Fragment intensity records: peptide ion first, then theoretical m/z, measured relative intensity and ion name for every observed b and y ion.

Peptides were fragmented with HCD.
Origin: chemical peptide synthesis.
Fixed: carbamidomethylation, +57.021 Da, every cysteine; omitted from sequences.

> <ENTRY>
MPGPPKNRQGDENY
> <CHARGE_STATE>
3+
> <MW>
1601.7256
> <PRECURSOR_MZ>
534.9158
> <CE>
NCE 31
               Mass  Relative intensity               label
===========================================================
            182.081                  62                 y1+
            229.101                  10                 b2+
            286.122                   8                 b3+
            296.124                   8                 y2+
            383.175                   2                 b4+
            589.790                  22               b11++
            610.786                   5               y10++
            654.312                  27               b12++
            659.313                  35               y11++
            687.823                  43               y12++
            711.333                  83               b13++
            736.350                 100               y13++
           1220.565                   5                y10+
$$$$

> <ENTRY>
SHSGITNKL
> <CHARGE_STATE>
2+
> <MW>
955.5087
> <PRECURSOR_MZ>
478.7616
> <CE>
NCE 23
               Mass  Relative intensity               label
===========================================================
            132.102                   5                 y1+
            225.098                 100                 b2+
            260.197                  11                 y2+
            312.130                  17                 b3+
            369.152                   4                 b4+
            374.240                   5                 y3+
            413.214                  20                b8++
            435.246                  17                y8++
            475.287                  11                 y4+
            482.236                  28                 b5+
            583.283                  15                 b6+
            588.372                   3                 y5+
            645.393                  24                 y6+
            697.326                  24                 b7+
            732.425                  94                 y7+
            825.421                   7                 b8+
$$$$

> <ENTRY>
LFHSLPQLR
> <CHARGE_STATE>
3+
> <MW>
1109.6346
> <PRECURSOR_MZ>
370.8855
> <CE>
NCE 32
               Mass  Relative intensity               label
===========================================================
            175.119                  50                 y1+
            199.613                   1                b3++
            243.129                   2                b4++
            257.161                  38                y4++
            288.203                  56                 y2+
            357.219                   2                y6++
            398.219                  34                 b3+
            416.262                  67                 y3+
            425.748                   8                y7++
            485.251                  23                 b4+
            499.283                   1                y8++
            513.314                 100                 y4+
            598.335                   5                 b5+
            626.398                   7                 y5+
            713.430                  30                 y6+
$$$$

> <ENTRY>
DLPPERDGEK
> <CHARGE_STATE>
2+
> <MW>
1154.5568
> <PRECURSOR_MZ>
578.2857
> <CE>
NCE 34
               Mass  Relative intensity               label
===========================================================
            147.113                   4                 y1+
            229.118                   5                 b2+
            333.177                   4                 y3+
            415.704                  12                y7++
            464.230                 100                y8++
            520.772                   4                y9++
            604.305                   2                 y5+
            733.348                   2                 y6+
            823.394                   1                 b7+
            830.400                  35                 y7+
            927.453                  28                 y8+
           1009.458                   1                 b9+
$$$$

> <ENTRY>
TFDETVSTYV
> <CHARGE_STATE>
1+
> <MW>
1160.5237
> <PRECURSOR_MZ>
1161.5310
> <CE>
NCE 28
               Mass  Relative intensity               label
===========================================================
            249.123                  18                 b2+
            364.150                  86                 b3+
            493.193                 100                 b4+
            594.241                  78                 b5+
            693.309                  86                 b6+
            780.341                  30                 b7+
            881.389                  22                 b8+
$$$$

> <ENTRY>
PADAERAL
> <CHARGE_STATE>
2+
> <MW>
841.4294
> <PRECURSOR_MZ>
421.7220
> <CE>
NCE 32
               Mass  Relative intensity               label
===========================================================
            132.102                   2                 y1+
            169.097                  15                 b2+
            284.124                   8                 b3+
            320.656                   2                b6++
            359.240                   8                 y3+
            488.283                   6                 y4+
            559.320                  45                 y5+
            674.347                  72                 y6+
            745.384                 100                 y7+
$$$$

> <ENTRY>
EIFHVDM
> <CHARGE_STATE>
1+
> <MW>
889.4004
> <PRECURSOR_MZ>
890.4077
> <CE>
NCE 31
               Mass  Relative intensity               label
===========================================================
            243.134                   7                 b2+
            364.154                   3                 y3+
            390.202                   3                 b3+
            501.213                  49                 y4+
            527.261                 100                 b4+
            626.330                  41                 b5+
            648.281                  19                 y5+
            741.357                  19                 b6+
$$$$

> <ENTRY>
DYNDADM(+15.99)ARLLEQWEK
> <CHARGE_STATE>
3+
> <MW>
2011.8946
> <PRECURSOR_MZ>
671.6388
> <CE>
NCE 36
               Mass  Relative intensity               label
===========================================================
            147.113                 100                 y1+
            276.155                  75                 y2+
            279.098                  59                 b2+
            393.140                  11                 b3+
            462.235                  75                 y3+
            508.167                   5                 b4+
            551.306                   5                y8++
            586.825                  18                y9++
            590.293                  34                 y4+
            660.342                  41               y10++
            717.856                  36               y11++
            719.336                  36                 y5+
            753.375                  59               y12++
            810.888                  48               y13++
            832.420                  20                 y6+
            867.909                  57               y14++
            945.504                  16                 y7+
           1172.642                   7                 y9+
$$$$

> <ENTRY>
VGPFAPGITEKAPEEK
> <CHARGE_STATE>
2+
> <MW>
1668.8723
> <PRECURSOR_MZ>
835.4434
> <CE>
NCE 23
               Mass  Relative intensity               label
===========================================================
            147.113                   3                 y1+
            254.150                   3                 b3+
            276.155                   9                 y2+
            401.218                   7                 b4+
            472.255                  84                 b5+
            502.251                  23                 y4+
            569.308                   4                 b6+
            573.288                   8                 y5+
            599.819                  18               y11++
            635.338                  13               y12++
            701.383                   5                 y6+
            739.414                   7                 b8+
            757.398                  59               y14++
            762.391                   5               b15++
            785.909                  27               y15++
            830.425                   3                 y7+
            840.461                   1                 b9+
            931.473                  10                 y8+
            969.504                   2                b10+
           1044.557                   2                 y9+
           1097.599                   2                b11+
           1101.579                   5                y10+
           1168.636                   8                b12+
           1198.631                 100                y11+
           1269.668                  10                y12+
           1394.731                   4                b14+
           1416.737                   2                y13+
$$$$

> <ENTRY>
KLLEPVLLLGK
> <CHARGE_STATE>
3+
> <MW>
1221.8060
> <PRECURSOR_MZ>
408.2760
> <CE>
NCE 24
               Mass  Relative intensity               label
===========================================================
            147.113                   5                 y1+
            204.134                  23                 y2+
            215.655                   5                y4++
            242.660                   2                b4++
            272.197                  12                y5++
            291.186                   9                b5++
            317.218                  43                 y3+
            340.721                   1                b6++
            355.270                   6                 b3+
            370.257                  14                y7++
            430.302                  57                 y4+
            484.313                  57                 b4+
            543.386                 100                 y5+
            581.366                  52                 b5+
            642.455                   8                 y6+
            680.434                  56                 b6+
            739.508                   6                 y7+
            793.518                  18                 b7+
            906.602                   4                 b8+
$$$$

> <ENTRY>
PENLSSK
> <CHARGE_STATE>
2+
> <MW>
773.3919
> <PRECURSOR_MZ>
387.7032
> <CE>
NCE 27
               Mass  Relative intensity               label
===========================================================
            147.113                  36                 y1+
            227.103                  33                 b2+
            234.145                  25                 y2+
            321.177                  33                 y3+
            341.146                  27                 b3+
            434.261                  14                 y4+
            454.230                   6                 b4+
            541.262                   4                 b5+
            548.304                  66                 y5+
            677.346                 100                 y6+
$$$$

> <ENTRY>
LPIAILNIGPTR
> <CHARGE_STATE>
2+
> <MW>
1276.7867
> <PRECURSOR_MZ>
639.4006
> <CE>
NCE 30
               Mass  Relative intensity               label
===========================================================
            175.119                   4                 y1+
            211.144                  47                 b2+
            324.228                  15                 b3+
            373.219                  12                 y3+
            395.265                  47                 b4+
            430.241                  36                 y4+
            442.272                   2                y8++
            508.349                  23                 b5+
            543.325                  15                 y5+
            582.859                  55               y11++
            621.433                   6                 b6+
            657.368                  47                 y6+
            735.476                   9                 b7+
            770.452                  81                 y7+
            848.560                   4                 b8+
            883.536                  54                 y8+
            954.573                 100                 y9+
           1067.657                  48                y10+
           1164.710                   8                y11+
$$$$